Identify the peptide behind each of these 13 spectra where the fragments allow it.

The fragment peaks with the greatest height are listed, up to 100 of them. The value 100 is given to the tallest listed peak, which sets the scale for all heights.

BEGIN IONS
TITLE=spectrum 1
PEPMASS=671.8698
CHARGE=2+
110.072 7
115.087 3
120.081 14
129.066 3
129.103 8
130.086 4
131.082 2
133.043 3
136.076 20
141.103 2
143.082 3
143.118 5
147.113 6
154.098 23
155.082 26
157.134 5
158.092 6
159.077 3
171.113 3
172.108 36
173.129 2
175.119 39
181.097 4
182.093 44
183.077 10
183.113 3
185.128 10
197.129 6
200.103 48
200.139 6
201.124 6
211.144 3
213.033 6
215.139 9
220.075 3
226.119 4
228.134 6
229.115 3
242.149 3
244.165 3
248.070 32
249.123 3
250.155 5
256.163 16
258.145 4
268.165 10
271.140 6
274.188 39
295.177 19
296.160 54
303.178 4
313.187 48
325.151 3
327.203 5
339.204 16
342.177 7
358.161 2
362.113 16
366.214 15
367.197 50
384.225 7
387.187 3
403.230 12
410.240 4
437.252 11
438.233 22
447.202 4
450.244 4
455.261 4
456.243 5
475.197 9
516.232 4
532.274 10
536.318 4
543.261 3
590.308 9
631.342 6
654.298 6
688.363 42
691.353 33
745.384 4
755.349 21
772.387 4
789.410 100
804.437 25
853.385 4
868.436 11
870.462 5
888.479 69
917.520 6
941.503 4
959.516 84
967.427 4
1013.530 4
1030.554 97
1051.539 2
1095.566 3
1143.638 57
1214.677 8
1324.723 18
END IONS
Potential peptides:
1. QALAAVTGVEEVR: near certain
Labelled peaks: int AA-CO = 115.087 | int TG-CO = 131.082 | int AA = 143.082 | int AV-CO = 143.118 | int AL-CO = 157.134 | y(1)-NH3 = 158.092 | int TG = 159.077 | int AV = 171.113 | a(2) = 172.108 | int VT-CO = 173.129 | y(1) = 175.119 | b(2)-H2O = 182.093 | b(2)-NH3 = 183.077 | int VT-H2O = 183.113 | int AL = 185.128 | b(2) = 200.103 | int VT = 201.124 | int AAV = 242.149 | int VTG = 258.145 | y(2) = 274.188 | b(3)-H2O = 295.177 | b(3)-NH3 = 296.160 | b(3) = 313.187 | int ALAA = 327.203 | int VEE = 358.161 | b(4)-H2O = 366.214 | b(4)-NH3 = 367.197 | b(4) = 384.225 | int TGVE = 387.187 | y(3) = 403.230 | b(5)-H2O = 437.252 | b(5)-NH3 = 438.233 | b(5) = 455.261 | y(4) = 532.274 | b(6)-H2O = 536.318 | y(5) = 631.342 | y(6) = 688.363 | y(7)-NH3 = 772.387 | y(7) = 789.410 | y(8)-H2O = 870.462 | y(8) = 888.479 | y(9)-H2O = 941.503 | y(9) = 959.516 | y(10)-NH3 = 1013.530 | y(10) = 1030.554 | b(11)-H2O = 1051.539 | y(11) = 1143.638 | y(12) = 1214.677

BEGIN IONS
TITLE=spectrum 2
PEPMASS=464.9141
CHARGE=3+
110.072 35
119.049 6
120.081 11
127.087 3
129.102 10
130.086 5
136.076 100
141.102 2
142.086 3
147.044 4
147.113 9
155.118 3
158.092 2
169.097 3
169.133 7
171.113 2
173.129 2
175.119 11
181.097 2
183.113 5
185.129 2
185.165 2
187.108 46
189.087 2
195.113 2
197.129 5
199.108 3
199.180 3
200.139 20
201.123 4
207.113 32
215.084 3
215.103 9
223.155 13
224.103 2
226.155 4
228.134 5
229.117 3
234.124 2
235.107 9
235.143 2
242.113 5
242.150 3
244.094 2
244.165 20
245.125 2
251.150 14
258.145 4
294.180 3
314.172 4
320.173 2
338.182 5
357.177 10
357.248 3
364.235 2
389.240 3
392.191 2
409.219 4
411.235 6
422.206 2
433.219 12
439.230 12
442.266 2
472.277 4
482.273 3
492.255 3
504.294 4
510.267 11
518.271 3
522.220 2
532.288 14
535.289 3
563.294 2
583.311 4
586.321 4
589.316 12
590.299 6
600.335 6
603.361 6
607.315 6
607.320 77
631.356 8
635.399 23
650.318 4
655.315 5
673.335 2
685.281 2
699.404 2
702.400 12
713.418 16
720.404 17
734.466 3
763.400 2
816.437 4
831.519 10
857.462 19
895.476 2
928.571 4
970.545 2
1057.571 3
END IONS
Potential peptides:
1. YATSIHIPTFSR: near certain
Labelled peaks: H immonium = 110.072 | F immonium = 120.081 | Y immonium = 136.076 | y(1)-NH3 = 158.092 | int PT-CO = 171.113 | int SI-CO = 173.129 | y(1) = 175.119 | int PT-H2O = 181.097 | int SI-H2O = 183.113 | int TS = 189.087 | int PT = 199.108 | int SI = 201.123 | a(2) = 207.113 | int IH-CO = 223.155 | b(2) = 235.107 | y(2)-NH3 = 245.125 | int IH = 251.150 | int SIH-H2O = 320.173 | int SIH = 338.182 | int IHI = 364.235 | y(3)-NH3 = 392.191 | y(3) = 409.219 | int TSIH = 439.230 | y(4)-H2O = 492.255 | y(4) = 510.267 | y(5) = 607.320 | b(6)-H2O = 655.315 | b(6) = 673.335 | y(6) = 720.404 | y(7) = 857.462 | y(8) = 970.545 | y(9) = 1057.571

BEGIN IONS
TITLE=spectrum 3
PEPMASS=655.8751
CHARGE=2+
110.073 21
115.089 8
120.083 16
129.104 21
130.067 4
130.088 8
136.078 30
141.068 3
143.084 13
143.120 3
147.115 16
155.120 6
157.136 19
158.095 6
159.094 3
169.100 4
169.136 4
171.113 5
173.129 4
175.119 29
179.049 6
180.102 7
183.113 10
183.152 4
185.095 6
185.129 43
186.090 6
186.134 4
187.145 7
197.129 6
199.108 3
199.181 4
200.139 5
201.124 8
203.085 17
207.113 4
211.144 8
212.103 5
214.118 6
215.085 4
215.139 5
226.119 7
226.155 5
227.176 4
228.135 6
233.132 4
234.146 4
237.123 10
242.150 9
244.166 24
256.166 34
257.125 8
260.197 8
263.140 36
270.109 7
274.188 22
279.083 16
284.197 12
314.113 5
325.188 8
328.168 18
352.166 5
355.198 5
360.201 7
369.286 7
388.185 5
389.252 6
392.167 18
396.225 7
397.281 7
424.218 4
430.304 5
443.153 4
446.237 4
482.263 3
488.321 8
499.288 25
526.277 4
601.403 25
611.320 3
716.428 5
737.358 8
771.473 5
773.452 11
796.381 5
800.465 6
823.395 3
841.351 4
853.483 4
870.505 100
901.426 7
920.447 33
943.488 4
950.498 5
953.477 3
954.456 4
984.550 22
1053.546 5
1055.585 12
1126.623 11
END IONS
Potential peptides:
1. IAAANPGDIVTLR: near certain
Labelled peaks: a(2) = 157.136 | y(1)-NH3 = 158.095 | y(1) = 175.119 | b(2) = 185.129 | b(2) iso1 = 186.134 | int AAA = 214.118 | b(3) = 256.166 | int AAN = 257.125 | int PGD = 270.109 | y(3) = 389.252 | b(5)-NH3 = 424.218 | int PGDIV = 482.263 | y(4) = 488.321 | y(5) = 601.403 | y(6) = 716.428 | y(7) = 773.452 | y(8)-NH3 = 853.483 | y(8) = 870.505 | y(9) = 984.550 | y(10) = 1055.585 | y(11) = 1126.623

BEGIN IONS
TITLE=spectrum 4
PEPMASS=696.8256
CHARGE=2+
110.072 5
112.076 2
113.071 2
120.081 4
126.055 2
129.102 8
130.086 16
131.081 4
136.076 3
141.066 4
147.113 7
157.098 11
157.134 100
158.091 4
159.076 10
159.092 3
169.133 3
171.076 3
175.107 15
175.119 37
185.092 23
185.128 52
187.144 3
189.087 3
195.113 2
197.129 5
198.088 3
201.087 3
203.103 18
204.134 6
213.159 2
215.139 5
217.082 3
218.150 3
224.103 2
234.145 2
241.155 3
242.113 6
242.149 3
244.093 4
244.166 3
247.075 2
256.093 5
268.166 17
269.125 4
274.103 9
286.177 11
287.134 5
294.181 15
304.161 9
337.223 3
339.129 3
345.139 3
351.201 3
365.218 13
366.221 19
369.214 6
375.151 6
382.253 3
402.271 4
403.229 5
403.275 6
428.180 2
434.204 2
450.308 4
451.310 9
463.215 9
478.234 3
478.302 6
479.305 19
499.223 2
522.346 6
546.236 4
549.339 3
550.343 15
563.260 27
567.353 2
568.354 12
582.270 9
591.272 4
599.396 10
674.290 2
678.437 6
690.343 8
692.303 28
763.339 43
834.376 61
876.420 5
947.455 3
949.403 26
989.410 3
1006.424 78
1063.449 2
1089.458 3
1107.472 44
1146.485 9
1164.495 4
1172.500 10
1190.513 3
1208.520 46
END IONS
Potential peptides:
1. AITTGDAAEC[Carbamidomethyl]VER: near certain
Labelled peaks: int TG-CO = 131.081 | int TG-H2O = 141.066 | a(2) = 157.134 | y(1)-NH3 = 158.091 | int TG = 159.076 | int TT-CO = 175.107 | y(1) = 175.119 | int TT-H2O = 185.092 | b(2) = 185.128 | int IT-CO = 187.144 | int IT-H2O = 197.129 | int AE = 201.087 | int TT = 203.103 | int IT = 215.139 | int GDA = 244.093 | int TGD-H2O = 256.093 | b(3)-H2O = 268.166 | int TGD = 274.103 | b(3) = 286.177 | y(2)-NH3 = 287.134 | y(2) = 304.161 | int TGDA = 345.139 | b(4)-H2O = 369.214 | int TTGD = 375.151 | y(3) = 403.229 | y(4)-NH3 = 546.236 | y(4) = 563.260 | y(5)-H2O = 674.290 | y(5) = 692.303 | y(6) = 763.339 | y(7) = 834.376 | y(8) = 949.403 | y(9) = 1006.424 | y(10)-H2O = 1089.458 | y(10) = 1107.472 | y(11)-H2O = 1190.513 | y(11) = 1208.520

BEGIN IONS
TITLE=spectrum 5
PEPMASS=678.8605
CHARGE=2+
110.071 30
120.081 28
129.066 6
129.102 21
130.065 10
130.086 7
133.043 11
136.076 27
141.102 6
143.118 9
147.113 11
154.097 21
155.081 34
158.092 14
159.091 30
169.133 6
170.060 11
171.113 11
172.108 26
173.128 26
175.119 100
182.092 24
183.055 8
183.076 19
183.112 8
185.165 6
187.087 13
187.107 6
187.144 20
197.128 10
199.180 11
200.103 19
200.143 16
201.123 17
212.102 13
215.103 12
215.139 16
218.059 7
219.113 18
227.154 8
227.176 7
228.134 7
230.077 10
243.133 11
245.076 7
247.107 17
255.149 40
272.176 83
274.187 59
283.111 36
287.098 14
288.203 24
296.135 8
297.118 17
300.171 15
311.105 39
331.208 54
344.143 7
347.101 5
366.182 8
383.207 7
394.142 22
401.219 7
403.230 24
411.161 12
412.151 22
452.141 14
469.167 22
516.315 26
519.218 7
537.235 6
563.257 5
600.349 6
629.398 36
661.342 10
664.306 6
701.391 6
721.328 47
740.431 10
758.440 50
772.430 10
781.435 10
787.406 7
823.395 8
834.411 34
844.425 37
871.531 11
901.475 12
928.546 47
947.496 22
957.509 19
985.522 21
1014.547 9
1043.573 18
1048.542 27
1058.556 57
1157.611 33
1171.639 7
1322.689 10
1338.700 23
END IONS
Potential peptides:
1. QANDGLEIIEVR: near certain
Labelled peaks: y(1)-NH3 = 158.092 | a(2) = 172.108 | y(1) = 175.119 | b(2)-H2O = 182.092 | b(2)-NH3 = 183.076 | b(2) = 200.103 | y(2) = 274.187 | int NDG = 287.098 | b(3)-H2O = 296.135 | b(3)-NH3 = 297.118 | y(3) = 403.230 | b(4)-H2O = 411.161 | b(4)-NH3 = 412.151 | b(5)-NH3 = 469.167 | y(4) = 516.315 | y(5) = 629.398 | y(6)-H2O = 740.431 | y(6) = 758.440 | b(8)-H2O = 823.395 | y(7) = 871.531 | y(8) = 928.546 | y(9) = 1043.573 | y(10) = 1157.611

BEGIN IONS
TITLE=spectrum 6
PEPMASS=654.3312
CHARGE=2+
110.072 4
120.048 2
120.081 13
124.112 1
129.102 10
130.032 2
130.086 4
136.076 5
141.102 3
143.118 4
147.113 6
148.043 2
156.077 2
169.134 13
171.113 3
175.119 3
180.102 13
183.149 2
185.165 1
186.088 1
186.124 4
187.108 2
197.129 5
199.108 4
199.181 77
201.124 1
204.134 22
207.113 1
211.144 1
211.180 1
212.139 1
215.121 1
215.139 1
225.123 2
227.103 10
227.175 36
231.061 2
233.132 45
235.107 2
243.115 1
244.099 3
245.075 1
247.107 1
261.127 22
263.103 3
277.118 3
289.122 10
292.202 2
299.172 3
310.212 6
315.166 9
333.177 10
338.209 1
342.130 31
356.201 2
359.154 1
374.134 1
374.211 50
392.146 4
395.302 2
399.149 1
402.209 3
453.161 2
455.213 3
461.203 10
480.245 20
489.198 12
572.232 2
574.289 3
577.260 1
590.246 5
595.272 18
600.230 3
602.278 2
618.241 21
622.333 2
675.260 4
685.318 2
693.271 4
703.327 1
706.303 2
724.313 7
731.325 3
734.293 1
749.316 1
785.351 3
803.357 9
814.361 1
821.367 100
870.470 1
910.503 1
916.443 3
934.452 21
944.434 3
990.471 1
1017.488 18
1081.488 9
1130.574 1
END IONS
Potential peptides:
1. LIM[Oxidation]LPEDFEGK: toss-up
2. LLM[Oxidation]LPEDFEGK: toss-up
Labelled peaks under the best match: F immonium = 120.081 | y(1)-H2O = 129.102 | y(1)-NH3 = 130.086 | y(1) = 147.113 | int LP-CO = 183.149 | y(2)-H2O = 186.124 | y(2)-NH3 = 187.108 | int PE-CO = 199.108 | a(2) = 199.181 | y(2) = 204.134 | int LP = 211.144 | int PE = 227.103 | b(2) = 227.175 | int IM[Oxidation]-CO = 233.132 | int DF-CO = 235.107 | int ED = 245.075 | int IM[Oxidation] = 261.127 | int DF = 263.103 | int FE = 277.118 | b(3)-CH4SO = 310.212 | y(3)-H2O = 315.166 | y(3) = 333.177 | int PED = 342.130 | b(3)-H2O = 356.201 | int EDF-H2O = 374.134 | b(3) = 374.211 | int EDF = 392.146 | int LPED = 455.213 | y(4) = 480.245 | int PEDF = 489.198 | y(5)-H2O = 577.260 | y(5) = 595.272 | int PEDFE = 618.241 | precursor-CH4SO 2+ = 622.333 | int PEDFEG = 675.260 | y(6)-H2O = 706.303 | y(6) = 724.313 | y(7)-H2O = 803.357 | y(7) = 821.367 | y(8)-H2O = 916.443 | y(8) = 934.452 | y(9)-CH4SO = 1017.488 | y(9) = 1081.488 | y(10)-CH4SO = 1130.574

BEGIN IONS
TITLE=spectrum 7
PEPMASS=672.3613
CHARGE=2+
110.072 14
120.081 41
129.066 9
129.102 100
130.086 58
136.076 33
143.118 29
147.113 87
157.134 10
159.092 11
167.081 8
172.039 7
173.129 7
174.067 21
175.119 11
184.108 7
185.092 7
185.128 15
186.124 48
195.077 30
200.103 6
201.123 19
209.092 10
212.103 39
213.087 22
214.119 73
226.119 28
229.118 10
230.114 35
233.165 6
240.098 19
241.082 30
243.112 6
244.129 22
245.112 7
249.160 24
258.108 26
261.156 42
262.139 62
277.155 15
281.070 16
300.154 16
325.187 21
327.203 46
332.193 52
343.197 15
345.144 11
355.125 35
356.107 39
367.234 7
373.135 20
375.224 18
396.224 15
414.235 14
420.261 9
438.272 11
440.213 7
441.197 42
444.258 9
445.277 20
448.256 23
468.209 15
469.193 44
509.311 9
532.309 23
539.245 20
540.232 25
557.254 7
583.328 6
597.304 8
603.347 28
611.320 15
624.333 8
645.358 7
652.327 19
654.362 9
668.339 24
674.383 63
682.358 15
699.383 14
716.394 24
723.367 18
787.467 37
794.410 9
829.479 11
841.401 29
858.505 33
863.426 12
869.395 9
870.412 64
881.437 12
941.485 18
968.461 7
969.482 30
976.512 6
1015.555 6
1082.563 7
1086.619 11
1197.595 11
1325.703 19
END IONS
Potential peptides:
1. QEDLAIAASIANK: near certain
Labelled peaks: y(1)-H2O = 129.102 | y(1)-NH3 = 130.086 | y(1) = 147.113 | a(2) = 230.114 | b(2)-H2O = 240.098 | b(2)-NH3 = 241.082 | y(2)-NH3 = 244.129 | b(2) = 258.108 | y(2) = 261.156 | int DLA = 300.154 | int AIAA = 327.203 | y(3) = 332.193 | int IAAS = 343.197 | a(3) = 345.144 | b(3)-H2O = 355.125 | b(3)-NH3 = 356.107 | b(3) = 373.135 | y(4) = 445.277 | b(4)-H2O = 468.209 | b(4)-NH3 = 469.193 | y(5) = 532.309 | b(5)-H2O = 539.245 | b(5)-NH3 = 540.232 | b(5) = 557.254 | y(6) = 603.347 | b(6)-H2O = 652.327 | y(7) = 674.383 | b(7)-H2O = 723.367 | y(8) = 787.467 | b(8)-H2O = 794.410 | y(9) = 858.505 | b(9)-H2O = 881.437 | y(11) = 1086.619

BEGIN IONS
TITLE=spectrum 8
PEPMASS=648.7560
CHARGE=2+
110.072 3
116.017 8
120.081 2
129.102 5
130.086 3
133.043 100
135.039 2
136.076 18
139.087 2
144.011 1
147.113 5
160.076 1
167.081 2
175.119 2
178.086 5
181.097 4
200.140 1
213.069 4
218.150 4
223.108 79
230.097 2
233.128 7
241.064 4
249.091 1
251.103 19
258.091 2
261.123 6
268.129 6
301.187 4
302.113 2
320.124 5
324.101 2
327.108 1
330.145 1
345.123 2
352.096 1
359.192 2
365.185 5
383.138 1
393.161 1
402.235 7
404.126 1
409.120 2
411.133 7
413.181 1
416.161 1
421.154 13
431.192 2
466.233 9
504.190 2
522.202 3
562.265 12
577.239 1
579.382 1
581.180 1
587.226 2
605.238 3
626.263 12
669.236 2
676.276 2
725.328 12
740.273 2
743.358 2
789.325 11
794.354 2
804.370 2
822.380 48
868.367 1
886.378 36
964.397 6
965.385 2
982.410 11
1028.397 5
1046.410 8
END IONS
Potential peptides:
1. SYC[Carbamidomethyl]PYC[Carbamidomethyl]TM[Oxidation]AK: near certain
Labelled peaks: y(1)-H2O = 129.102 | y(1)-NH3 = 130.086 | C(cam) immonium = 133.043 | Y immonium = 136.076 | y(1) = 147.113 | y(2)-H2O = 200.140 | y(2) = 218.150 | a(2) = 223.108 | int C[Carbamidomethyl]P-CO = 230.097 | int PY-CO = 233.128 | int TM[Oxidation] = 249.091 | b(2) = 251.103 | int C[Carbamidomethyl]P = 258.091 | int PY = 261.123 | y(3)-CH4SO = 301.187 | int TM[Oxidation]A = 320.124 | int YC[Carbamidomethyl] = 324.101 | y(3) = 365.185 | a(3) = 383.138 | y(4)-CH4SO = 402.235 | int C[Carbamidomethyl]TM[Oxidation] = 409.120 | b(3) = 411.133 | int YC[Carbamidomethyl]P = 421.154 | y(4) = 466.233 | int PYC[Carbamidomethyl]T = 522.202 | y(5)-CH4SO = 562.265 | int C[Carbamidomethyl]PYC[Carbamidomethyl] = 581.180 | y(9) 2+ = 605.238 | y(5) = 626.263 | int PYC[Carbamidomethyl]TM[Oxidation] = 669.236 | y(6)-CH4SO = 725.328 | int PYC[Carbamidomethyl]TM[Oxidation]A = 740.273 | y(6) = 789.325 | y(7)-CH4SO = 822.380 | y(7)-H2O = 868.367 | y(7) = 886.378 | y(8)-CH4SO = 982.410 | y(8)-H2O = 1028.397 | y(8) = 1046.410

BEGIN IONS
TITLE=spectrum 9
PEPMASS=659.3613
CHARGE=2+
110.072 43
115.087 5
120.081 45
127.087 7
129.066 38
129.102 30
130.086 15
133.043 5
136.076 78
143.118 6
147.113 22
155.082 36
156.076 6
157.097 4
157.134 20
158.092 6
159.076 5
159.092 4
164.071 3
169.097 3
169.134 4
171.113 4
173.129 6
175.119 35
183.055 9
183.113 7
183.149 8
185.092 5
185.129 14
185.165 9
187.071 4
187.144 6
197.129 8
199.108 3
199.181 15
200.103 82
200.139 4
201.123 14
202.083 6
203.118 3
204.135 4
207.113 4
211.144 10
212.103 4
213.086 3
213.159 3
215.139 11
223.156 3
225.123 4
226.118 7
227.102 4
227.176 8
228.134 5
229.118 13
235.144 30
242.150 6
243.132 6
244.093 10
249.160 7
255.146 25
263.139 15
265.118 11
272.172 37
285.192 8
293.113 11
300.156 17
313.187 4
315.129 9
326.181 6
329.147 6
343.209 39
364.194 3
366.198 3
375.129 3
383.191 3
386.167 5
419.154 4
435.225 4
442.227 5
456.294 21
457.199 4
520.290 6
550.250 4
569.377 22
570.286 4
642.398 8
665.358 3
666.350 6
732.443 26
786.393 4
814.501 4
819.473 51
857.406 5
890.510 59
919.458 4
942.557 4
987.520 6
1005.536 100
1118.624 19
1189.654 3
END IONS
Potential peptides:
1. GAALDASYLLAPR: near certain
Labelled peaks: b(2) = 129.066 | Y immonium = 136.076 | int AL-CO = 157.134 | y(1)-NH3 = 158.092 | int AS = 159.076 | int AP = 169.097 | y(1) = 175.119 | int AL = 185.129 | int DA = 187.071 | int LL-CO = 199.181 | b(3) = 200.103 | int LD-CO = 201.123 | int LL = 227.176 | int LD = 229.118 | y(2)-NH3 = 255.146 | y(2) = 272.172 | a(4) = 285.192 | int ALD = 300.156 | b(4) = 313.187 | y(3)-NH3 = 326.181 | y(3) = 343.209 | int ASYL = 435.225 | y(4) = 456.294 | y(5) = 569.377 | y(6) = 732.443 | y(7) = 819.473 | y(8) = 890.510 | y(9)-H2O = 987.520 | y(9) = 1005.536 | y(10) = 1118.624 | y(11) = 1189.654

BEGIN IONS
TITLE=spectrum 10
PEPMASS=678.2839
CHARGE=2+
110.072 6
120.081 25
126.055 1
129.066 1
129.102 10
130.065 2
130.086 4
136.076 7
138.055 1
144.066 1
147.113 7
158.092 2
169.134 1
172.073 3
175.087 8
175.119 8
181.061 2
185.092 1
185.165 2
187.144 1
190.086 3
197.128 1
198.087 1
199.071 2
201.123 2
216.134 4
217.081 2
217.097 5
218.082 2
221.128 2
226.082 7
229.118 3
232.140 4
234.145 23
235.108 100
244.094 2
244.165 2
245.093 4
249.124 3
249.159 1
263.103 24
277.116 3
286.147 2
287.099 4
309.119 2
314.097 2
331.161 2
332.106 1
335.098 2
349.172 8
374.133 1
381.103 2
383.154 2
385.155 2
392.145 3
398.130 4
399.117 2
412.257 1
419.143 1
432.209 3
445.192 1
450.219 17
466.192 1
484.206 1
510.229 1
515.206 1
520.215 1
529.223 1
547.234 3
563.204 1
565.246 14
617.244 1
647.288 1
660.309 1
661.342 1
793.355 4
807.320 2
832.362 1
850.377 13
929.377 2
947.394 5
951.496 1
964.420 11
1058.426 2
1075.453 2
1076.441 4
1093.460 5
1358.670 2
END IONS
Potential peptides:
1. DFENGDLDTDSK: near certain
Labelled peaks: F immonium = 120.081 | y(1)-H2O = 129.102 | y(1)-NH3 = 130.086 | y(1) = 147.113 | int NG = 172.073 | int DT-H2O = 199.071 | int DL-CO = 201.123 | y(2)-H2O = 216.134 | int DT = 217.081 | int EN-H2O = 226.082 | int DL = 229.118 | y(2) = 234.145 | a(2) = 235.108 | int EN = 244.094 | b(2)-H2O = 245.093 | int FE-CO = 249.124 | b(2) = 263.103 | int FE = 277.116 | int NGD = 287.099 | int DTD-H2O = 314.097 | y(3)-H2O = 331.161 | int DTD = 332.106 | y(3) = 349.172 | b(3)-H2O = 374.133 | b(3) = 392.145 | int DTDS = 419.143 | y(4)-H2O = 432.209 | int DLDT = 445.192 | y(4) = 450.219 | y(10) 2+ = 547.234 | b(5) = 563.204 | y(5) = 565.246 | y(7) = 793.355 | y(8)-H2O = 832.362 | y(8) = 850.377 | y(9)-NH3 = 947.394 | y(9) = 964.420 | y(10)-H2O = 1075.453 | y(10)-NH3 = 1076.441 | y(10) = 1093.460

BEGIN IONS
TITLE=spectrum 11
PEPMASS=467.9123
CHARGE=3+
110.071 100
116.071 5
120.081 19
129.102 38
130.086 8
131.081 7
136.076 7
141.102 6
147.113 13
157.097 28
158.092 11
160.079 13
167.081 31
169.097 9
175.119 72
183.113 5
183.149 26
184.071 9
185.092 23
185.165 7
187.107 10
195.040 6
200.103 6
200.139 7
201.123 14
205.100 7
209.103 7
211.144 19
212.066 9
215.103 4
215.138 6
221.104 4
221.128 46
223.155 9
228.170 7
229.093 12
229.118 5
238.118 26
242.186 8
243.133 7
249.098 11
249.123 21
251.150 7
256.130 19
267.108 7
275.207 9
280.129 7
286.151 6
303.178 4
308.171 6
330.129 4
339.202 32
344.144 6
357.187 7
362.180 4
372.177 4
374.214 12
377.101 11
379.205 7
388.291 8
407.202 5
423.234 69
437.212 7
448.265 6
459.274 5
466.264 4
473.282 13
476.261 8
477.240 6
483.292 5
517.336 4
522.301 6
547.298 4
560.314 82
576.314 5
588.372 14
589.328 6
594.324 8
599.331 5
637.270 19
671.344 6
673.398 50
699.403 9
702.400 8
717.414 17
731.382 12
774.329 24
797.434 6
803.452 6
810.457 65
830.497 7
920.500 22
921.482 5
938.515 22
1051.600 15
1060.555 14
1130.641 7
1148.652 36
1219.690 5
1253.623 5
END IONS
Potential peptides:
1. NNIDDIEAELKK: very likely
Labelled peaks: y(1)-H2O = 129.102 | y(1)-NH3 = 130.086 | y(1) = 147.113 | b(2)-NH3 = 212.066 | b(2) = 229.093 | y(2) = 275.207 | y(3) = 388.291 | y(4) = 517.336 | y(5) = 588.372 | y(6)-H2O = 699.403 | y(6) = 717.414 | y(7) = 830.497 | y(9) = 1060.555

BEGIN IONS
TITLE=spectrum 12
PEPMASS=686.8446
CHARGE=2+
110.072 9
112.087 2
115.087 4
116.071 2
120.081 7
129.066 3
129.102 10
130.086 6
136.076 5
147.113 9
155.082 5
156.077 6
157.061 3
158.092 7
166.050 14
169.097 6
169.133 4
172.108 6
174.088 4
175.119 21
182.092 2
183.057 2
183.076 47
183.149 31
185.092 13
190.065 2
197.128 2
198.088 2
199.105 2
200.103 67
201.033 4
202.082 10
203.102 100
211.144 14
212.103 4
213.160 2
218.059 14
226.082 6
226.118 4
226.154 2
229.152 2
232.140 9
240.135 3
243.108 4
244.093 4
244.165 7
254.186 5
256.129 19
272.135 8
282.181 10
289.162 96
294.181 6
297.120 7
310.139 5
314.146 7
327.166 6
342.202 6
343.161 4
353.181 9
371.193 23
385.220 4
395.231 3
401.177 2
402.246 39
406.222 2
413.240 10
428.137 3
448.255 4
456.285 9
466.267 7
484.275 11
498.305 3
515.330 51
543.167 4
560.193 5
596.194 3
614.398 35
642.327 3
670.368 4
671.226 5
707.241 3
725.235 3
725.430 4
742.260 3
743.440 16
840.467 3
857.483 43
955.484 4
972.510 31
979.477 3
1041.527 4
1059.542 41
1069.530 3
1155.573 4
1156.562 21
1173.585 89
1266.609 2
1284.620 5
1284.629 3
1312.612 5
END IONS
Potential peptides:
1. AQNSDNEVLIGGR: near certain
Labelled peaks: R-NH3 immonium = 112.087 | y(1)-NH3 = 158.092 | a(2) = 172.108 | int NS-CO = 174.088 | y(1) = 175.119 | b(2)-H2O = 182.092 | b(2)-NH3 = 183.076 | b(2) = 200.103 | int NS = 202.082 | int VL = 213.160 | int NE-H2O = 226.082 | y(2) = 232.140 | int QN = 243.108 | int NE = 244.093 | y(3)-NH3 = 272.135 | y(3) = 289.162 | b(3)-NH3 = 297.120 | b(3) = 314.146 | int EVL = 342.202 | int NEV = 343.161 | y(4)-NH3 = 385.220 | b(4) = 401.177 | y(4) = 402.246 | y(5)-NH3 = 498.305 | y(5) = 515.330 | y(6) = 614.398 | y(7)-H2O = 725.430 | b(7)-NH3 = 742.260 | y(7) = 743.440 | y(8) = 857.483 | y(9)-NH3 = 955.484 | y(9) = 972.510 | y(10)-H2O = 1041.527 | y(10) = 1059.542 | y(11)-H2O = 1155.573 | y(11)-NH3 = 1156.562 | y(11) = 1173.585 | y(12)-NH3 = 1284.620

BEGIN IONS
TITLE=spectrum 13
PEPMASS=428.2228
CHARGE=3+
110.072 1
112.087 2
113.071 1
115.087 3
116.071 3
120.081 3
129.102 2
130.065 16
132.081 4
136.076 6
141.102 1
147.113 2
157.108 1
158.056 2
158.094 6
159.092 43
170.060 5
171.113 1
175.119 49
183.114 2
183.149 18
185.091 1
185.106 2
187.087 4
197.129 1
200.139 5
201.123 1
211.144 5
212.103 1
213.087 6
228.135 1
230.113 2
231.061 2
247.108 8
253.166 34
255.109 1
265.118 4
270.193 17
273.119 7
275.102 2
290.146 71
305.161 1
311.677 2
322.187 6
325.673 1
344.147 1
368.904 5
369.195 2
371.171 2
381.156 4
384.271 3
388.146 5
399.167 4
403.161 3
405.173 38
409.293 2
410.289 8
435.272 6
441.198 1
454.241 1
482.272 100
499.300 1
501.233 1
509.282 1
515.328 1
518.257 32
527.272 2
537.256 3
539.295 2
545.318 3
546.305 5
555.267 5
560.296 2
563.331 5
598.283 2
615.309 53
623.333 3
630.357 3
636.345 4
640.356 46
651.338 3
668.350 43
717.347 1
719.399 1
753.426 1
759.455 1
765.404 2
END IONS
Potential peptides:
1. IRPDWPIDDR: near certain
Labelled peaks: R-NH3 immonium = 112.087 | y(1)-H2O = 157.108 | y(1)-NH3 = 158.094 | W immonium = 159.092 | y(1) = 175.119 | int PI-CO = 183.149 | int PD-CO = 185.091 | int PI = 211.144 | int PD = 213.087 | int DD = 231.061 | b(2)-NH3 = 253.166 | b(2) = 270.193 | y(2)-NH3 = 273.119 | y(2) = 290.146 | b(5)-H2O 2+ = 325.673 | int IDD = 344.147 | y(3)-NH3 = 388.146 | int PDW = 399.167 | y(3) = 405.173 | int PIDD = 441.198 | b(4) = 482.272 | y(4)-NH3 = 501.233 | y(4) = 518.257 | int RPDW = 555.267 | y(5)-NH3 = 598.283 | y(5) = 615.309 | a(5) = 640.356 | b(5) = 668.350 | b(6) = 765.404

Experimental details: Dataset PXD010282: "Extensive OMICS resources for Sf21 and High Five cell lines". Species listed for the study: Spodoptera frugiperda and Trichoplusia ni. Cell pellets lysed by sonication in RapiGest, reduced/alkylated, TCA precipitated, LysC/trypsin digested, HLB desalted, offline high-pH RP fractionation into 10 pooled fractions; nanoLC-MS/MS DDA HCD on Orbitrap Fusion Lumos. Digest: trypsin. These are deconvoluted peaks, so an ion of higher charge, the precursor included, can appear at its 1+ m/z.